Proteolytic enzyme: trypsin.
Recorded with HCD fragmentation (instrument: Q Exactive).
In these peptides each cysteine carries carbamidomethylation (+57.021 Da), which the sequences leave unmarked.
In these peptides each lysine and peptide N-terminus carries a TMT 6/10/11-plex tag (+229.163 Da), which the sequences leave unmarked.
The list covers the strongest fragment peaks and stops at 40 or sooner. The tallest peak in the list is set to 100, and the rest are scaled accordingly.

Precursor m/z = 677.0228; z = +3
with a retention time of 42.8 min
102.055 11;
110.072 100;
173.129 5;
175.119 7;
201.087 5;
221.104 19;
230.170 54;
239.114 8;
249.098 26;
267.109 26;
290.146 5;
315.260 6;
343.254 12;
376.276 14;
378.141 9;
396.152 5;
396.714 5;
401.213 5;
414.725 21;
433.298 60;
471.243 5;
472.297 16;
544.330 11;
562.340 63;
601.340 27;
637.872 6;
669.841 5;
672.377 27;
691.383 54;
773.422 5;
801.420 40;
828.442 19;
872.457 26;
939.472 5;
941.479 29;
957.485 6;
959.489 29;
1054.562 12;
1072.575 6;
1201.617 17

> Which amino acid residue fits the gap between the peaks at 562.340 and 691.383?
It works out to 129.043, which fits glutamate (E) (residue mass 129.043).

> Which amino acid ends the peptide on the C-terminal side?
Lysine, K.

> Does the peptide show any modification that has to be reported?
None.

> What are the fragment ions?
376.276: y1+ +K | 433.298: y2+ +G | 562.340: y3+ +E | 691.383: y4+ +E | 828.442: y5+ +H | 414.725: y5++ | 957.485: y6+ +E | 343.254: b1+ +L | 472.297: b2+ +E | 601.340: b3+ +E | 672.377: b4+ +A | 801.420: b5+ +E | 872.457: b6+ +A | 959.489: b7+ +S | 1072.575: b8+ +L | 1201.617: b9+ +E | 669.841: b10++ +H | 544.330: y3-H2O+ | 939.472: y6-H2O+ | 941.479: b7-H2O+ | 1054.562: b8-H2O+ | 315.260: a1+ | 773.422: a5+ | 201.087: int. EA | 239.114: int. EH-CO | 249.098: int. EH-H2O | 267.109: int. EH | 378.141: int. EHE-H2O | 396.152: int. EHE | 102.055: immonium E | 110.072: immonium H | 230.170: whole tag

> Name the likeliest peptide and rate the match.
LEEAEASLEHEEGK (99%)

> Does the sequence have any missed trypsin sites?
None.

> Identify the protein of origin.
Myosin-2 (Myh2, G3UW82), residues 1551 to 1564 (shared; other genes: 5).

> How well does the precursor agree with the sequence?
Theoretical m/z 677.0212; mass error +2.4 ppm.

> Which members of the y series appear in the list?
y1, y2, y3, y4, y5 and y6.